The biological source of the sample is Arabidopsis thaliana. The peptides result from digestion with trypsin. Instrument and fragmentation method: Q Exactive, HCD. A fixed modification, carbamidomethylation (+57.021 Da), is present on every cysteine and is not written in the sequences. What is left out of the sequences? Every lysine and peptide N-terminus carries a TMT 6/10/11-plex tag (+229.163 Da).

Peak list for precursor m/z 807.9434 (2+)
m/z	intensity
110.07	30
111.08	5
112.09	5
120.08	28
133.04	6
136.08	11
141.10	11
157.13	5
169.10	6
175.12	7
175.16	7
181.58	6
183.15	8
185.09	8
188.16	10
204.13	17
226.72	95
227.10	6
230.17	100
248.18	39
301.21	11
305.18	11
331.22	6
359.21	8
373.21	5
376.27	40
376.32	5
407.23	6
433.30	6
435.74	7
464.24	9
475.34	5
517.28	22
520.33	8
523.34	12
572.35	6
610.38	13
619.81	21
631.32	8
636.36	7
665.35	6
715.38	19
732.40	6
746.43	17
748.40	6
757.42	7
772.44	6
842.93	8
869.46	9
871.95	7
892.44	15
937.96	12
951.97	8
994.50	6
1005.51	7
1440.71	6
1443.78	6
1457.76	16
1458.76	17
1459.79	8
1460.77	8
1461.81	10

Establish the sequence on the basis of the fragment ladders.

The precursor at m/z 807.9434, charge 2+, has a neutral mass of 1613.872 Da.

y series (read from the C-terminus; start 19.018, water plus a proton):
y1 376.27: +357.25 = K(+229.16)
y2 523.34: +147.07 = F
y3 610.38: +87.04 = S
Spacing between the final y ion and MH+: 1004.50 = an unresolved gap

The b series goes from the N-terminus, and its starting value is a proton (1.007):
b1 301.21: +300.20 = A with the terminal +229.16
b3 517.28: +216.07 = a gap that may be D + T, or E + S (this step gives no order)
b4 631.32: +114.04 = N
b6 892.44: +261.12 = a gap that may be F + N (this step gives no order)
b7 1005.51: +113.07 = L/I
Subtract the last b ion from the whole peptide (MH+, less water): 591.36 = an unresolved gap

Together the steps give A[216.07]N[261.12]LSFK, with each open stretch written as its mass. I and L are not distinguished.

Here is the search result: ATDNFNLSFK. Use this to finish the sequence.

The gap of 216.07 is TD, calculated 216.075.
The gap of 261.12 is FN, calculated 261.111.
Calculated mass 1613.882 Da; observed 1613.872 Da.

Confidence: 99%
Explained peaks: 230.17 [whole tag], 376.27 [y1], 120.08 [imm F], 517.28 [b3], 892.44 [b6], 610.38 [y3], 523.34 [y2], 301.21 [b1], 631.32 [b4], 1005.51 [b7]